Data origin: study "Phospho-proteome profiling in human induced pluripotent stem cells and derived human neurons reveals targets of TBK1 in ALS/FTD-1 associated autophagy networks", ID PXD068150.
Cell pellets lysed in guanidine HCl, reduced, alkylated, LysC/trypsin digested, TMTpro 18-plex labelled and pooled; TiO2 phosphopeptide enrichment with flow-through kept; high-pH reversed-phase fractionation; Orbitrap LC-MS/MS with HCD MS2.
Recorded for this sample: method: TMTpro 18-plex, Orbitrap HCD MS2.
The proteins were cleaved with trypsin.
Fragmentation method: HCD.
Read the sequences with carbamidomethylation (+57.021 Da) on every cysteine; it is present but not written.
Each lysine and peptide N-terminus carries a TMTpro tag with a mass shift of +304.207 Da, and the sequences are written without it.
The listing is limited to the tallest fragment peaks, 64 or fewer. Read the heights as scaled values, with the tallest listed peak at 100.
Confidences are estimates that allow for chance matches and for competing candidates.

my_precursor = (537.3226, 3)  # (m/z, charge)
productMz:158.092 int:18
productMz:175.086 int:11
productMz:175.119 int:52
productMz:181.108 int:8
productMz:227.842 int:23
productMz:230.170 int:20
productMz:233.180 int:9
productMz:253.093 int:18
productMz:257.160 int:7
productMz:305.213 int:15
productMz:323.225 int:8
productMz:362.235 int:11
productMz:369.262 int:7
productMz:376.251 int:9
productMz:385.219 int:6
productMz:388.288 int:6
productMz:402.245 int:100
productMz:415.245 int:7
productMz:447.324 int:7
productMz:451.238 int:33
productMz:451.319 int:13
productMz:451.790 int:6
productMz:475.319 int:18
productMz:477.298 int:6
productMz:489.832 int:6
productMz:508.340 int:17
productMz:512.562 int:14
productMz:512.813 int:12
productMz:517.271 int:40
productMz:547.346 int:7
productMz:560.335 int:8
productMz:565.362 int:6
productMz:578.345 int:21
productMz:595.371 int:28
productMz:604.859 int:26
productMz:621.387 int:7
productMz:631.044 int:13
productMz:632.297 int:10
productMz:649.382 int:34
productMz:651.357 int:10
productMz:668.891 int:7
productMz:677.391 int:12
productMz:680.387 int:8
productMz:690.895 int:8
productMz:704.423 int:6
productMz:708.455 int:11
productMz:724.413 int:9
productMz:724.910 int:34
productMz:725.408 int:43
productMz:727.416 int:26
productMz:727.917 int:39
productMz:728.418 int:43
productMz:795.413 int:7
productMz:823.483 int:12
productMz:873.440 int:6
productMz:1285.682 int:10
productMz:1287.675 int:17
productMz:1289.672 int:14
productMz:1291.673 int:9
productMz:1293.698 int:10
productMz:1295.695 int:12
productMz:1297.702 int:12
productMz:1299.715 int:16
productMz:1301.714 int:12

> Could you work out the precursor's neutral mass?
Taking the proton mass 1.00728 off the m/z and then multiplying by 3 gives 1608.946 Da.

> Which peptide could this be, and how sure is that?
KIQN[+0.9840]DAGVR
Assignment confidence: firm

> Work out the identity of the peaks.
{"y1+": 175.119, "y4+": 402.245, "y5+": 517.271, "y6+": 632.297, "y8+": 873.440, "b1++": 369.262, "b3++": 489.832, "b4++": 547.346, "b5++": 604.859, "b7++": 668.891, "y1-NH3+": 158.092, "y2-NH3+": 257.160, "y4-NH3+": 385.219, "whole tag": 305.213}